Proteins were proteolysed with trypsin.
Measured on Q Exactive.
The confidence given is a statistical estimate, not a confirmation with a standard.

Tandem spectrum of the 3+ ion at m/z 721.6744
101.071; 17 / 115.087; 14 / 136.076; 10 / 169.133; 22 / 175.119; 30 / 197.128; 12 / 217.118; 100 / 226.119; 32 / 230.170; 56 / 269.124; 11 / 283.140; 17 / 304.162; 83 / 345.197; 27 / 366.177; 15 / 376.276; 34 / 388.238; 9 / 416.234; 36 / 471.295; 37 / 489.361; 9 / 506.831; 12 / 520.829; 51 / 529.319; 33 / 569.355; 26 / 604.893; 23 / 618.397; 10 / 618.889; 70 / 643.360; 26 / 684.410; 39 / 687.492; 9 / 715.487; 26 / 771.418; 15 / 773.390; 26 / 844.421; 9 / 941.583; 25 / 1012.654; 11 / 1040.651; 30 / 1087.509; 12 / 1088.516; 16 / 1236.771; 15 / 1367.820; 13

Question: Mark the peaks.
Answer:
immonium Q	101.071
y1	175.119
whole tag	230.170
y2	304.162
b1	345.197
a2	388.238
b2	416.234
b3	529.319
b4	643.360
b5	771.418
b8	1088.516

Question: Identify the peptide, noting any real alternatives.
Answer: [TMT6plex]-DALNQAMDEELERDER (firm, 99%)

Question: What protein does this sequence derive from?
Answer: Pyruvate dehydrogenase E1 component subunit beta (pdhb, Q7T368), residues 37 to 52.

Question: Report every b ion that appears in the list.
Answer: b1, b2, b3, b4, b5 and b8.

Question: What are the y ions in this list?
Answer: y1 and y2.

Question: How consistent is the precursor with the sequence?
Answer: The calculated m/z comes out at 721.6777, for an error of -4.6 ppm.